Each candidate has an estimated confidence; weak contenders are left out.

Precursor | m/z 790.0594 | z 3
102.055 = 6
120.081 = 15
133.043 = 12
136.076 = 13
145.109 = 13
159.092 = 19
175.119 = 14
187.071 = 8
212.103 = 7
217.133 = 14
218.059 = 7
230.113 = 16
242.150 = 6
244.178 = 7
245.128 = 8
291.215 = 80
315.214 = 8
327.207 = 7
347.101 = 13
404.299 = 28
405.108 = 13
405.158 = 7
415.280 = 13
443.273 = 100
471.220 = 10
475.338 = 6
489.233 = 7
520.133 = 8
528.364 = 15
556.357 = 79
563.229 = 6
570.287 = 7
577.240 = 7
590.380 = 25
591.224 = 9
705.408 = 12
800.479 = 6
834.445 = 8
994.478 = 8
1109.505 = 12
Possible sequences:
1. [iTRAQ4plex]-VAQIPFC[Carbamidomethyl]GEIDC[Carbamidomethyl]EDWIK[iTRAQ4plex]: 99%
Modifications: an iTRAQ 4-plex tag on the N-terminus, carbamidomethylation on C7, carbamidomethylation on C12 and an iTRAQ 4-plex tag on K17; Calculated monoisotopic mass: 2367.1483 Da; Intensity explained: 86%; Backbone bonds with an ion: 12 of 16; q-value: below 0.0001; Source protein: Bifunctional glutamate/proline--tRNA ligase (Eprs1, Q8CGC7); Position in protein: 1442-1458; Organism: Mus musculus; Residues the ladder does not order: P5-F6, C7-I10
Fragment assignments:
immonium E 102.055
immonium F 120.081
immonium C(cam) 133.043
tag ion 145.109
immonium W 159.092
internal GE 187.071
internal PF-CO 217.133
internal C[Carbamidomethyl]G 218.059
internal QI 242.150
b1 244.178
internal PF 245.128
y1 291.215
b2 315.214
internal C[Carbamidomethyl]GE 347.101
y2 404.299
internal DC[Carbamidomethyl]E 405.108
internal PFC[Carbamidomethyl] 405.158
a3 415.280
b3 443.273
y6-NH3++ 489.233
internal DC[Carbamidomethyl]ED 520.133
a4 528.364
b4 556.357
y3 590.380
internal PFC[Carbamidomethyl]GE 591.224
y4 705.408
b6 800.479
y5 834.445
y6 994.478
y7 1109.505

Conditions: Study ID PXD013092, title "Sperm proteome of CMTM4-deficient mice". Source species: Mus musculus. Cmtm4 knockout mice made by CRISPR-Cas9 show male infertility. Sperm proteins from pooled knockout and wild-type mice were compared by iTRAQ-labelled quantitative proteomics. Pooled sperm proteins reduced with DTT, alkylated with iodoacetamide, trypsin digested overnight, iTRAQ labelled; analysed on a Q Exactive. The proteins had been digested by trypsin. The instrument in this experiment was Q Exactive.